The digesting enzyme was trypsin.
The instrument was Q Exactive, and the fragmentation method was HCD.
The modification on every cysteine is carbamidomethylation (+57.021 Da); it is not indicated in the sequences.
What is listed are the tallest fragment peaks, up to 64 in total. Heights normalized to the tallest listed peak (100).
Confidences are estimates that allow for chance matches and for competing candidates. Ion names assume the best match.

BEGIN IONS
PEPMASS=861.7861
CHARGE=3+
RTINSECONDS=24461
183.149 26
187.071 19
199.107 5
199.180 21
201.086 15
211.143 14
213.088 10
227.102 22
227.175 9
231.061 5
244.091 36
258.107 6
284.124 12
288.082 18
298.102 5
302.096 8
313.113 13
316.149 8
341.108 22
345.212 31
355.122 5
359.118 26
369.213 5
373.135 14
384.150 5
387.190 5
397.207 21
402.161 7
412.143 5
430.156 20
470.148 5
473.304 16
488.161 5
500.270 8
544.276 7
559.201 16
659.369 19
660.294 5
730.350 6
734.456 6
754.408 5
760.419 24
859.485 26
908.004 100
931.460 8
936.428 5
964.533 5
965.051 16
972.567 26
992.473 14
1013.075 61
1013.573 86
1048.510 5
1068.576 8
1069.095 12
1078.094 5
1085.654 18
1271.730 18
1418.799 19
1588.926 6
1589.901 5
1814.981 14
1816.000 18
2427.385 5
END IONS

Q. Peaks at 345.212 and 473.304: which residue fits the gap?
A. They sit 128.092 apart, and that matches lysine (K) (residue mass 128.095).

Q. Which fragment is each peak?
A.
908.00  y16²⁺
1013.57  y18²⁺+i
1013.08  y18²⁺
244.09  internal-DGA
345.21  y3
183.15  internal-PL-CO
359.12  b4
859.49  y8
972.57  y9
760.42  y7
341.11  b4-H2O
227.10  internal-EP
199.18  internal-LL-CO
397.21  internal-LPEG
430.16  b5
187.07  b2
1418.80  y12
659.37  y6
1085.65  y10
288.08  internal-DDG
1271.73  y11
559.20  b6
473.30  y4
201.09  internal-AE
373.14  internal-DGAE
211.14  internal-PL
1814.98  y16
284.12  internal-PEG
227.18  internal-LL
1068.58  y19-H2O²⁺
302.10  b3
402.16  a5
544.28  internal-PEGLF
258.11  internal-GAE
730.35  internal-PEGLFW
412.14  b5-H2O
231.06  internal-DD
199.11  internal-PT

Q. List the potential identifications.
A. ADDGAEPLPEGLFWLLVTGEKPTK
Posterior probability: 0.99

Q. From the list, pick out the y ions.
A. y3, y4, y6, y7, y8, y9, y10, y11, y12, y16 and y18.

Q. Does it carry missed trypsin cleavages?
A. None present.

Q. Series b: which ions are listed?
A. b2, b3, b4, b5 and b6.

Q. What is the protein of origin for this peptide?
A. Citrate synthase (TRIADDRAFT_54073, B3RR13, Trichoplax adhaerens), residues 126 to 149.